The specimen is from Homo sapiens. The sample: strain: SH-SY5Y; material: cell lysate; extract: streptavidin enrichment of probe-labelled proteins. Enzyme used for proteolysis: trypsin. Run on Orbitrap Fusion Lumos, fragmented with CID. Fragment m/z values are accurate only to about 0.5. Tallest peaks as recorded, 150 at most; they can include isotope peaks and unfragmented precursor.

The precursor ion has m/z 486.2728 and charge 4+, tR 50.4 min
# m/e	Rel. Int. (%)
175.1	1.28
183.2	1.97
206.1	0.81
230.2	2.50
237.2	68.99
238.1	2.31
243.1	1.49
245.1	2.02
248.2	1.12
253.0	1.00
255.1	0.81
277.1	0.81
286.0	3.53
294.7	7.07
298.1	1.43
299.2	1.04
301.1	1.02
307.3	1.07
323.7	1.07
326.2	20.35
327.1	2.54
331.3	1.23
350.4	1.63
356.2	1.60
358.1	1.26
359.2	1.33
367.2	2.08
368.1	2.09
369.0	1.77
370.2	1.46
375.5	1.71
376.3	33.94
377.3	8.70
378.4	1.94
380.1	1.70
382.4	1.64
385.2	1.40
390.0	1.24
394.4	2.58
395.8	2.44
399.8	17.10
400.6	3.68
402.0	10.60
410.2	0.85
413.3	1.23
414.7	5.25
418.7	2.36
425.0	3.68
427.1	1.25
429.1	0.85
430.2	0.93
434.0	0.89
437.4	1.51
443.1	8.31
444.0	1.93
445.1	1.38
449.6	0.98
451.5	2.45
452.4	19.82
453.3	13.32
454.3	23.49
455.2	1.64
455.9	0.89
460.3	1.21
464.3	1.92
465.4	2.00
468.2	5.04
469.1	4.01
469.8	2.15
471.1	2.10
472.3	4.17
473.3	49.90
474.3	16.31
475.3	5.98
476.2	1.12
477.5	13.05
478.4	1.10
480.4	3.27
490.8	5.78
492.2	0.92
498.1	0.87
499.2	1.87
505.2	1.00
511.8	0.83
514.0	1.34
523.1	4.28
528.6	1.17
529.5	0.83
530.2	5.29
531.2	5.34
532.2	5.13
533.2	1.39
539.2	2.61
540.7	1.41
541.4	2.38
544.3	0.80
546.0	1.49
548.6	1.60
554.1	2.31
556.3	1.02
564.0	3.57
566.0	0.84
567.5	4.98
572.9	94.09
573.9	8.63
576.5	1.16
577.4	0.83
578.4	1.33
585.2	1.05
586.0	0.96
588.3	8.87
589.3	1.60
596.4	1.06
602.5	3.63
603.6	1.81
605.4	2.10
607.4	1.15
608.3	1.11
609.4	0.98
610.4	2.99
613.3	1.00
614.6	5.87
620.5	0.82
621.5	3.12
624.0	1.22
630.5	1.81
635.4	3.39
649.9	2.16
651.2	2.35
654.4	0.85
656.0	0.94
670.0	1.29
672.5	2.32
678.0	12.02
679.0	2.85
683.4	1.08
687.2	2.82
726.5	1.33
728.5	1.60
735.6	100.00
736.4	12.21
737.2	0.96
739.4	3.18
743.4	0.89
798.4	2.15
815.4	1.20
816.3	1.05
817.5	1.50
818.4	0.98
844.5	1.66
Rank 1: LEDHEYK[+229.1629]PLDPK[+229.1629]
Match confidence: 99%
Other possibilities: none in contention
PTMs: a TMT 6/10/11-plex tag on K7 and a TMT 6/10/11-plex tag on K12; Intensity explained: 54%; Protein's organism: Homo sapiens; Precursor neutral mass: 1941.062 Da; Order not fixed by the main ion series: L1-K7, P8-L9
Peak labels: 376.3 [y(1)+] | 473.3 [y(2)+] | 237.2 [y(2)++] | 588.3 [y(3)+] | 798.4 [y(5)+] | 399.8 [y(5)++] | 572.9 [b(7)++] | 678.0 [b(9)++] | 452.4 [b(9)+++] | 735.6 [b(10)++] | 377.3 [y(1)+ 13C] | 474.3 [y(2)+ 13C] | 589.3 [y(3)+ 13C]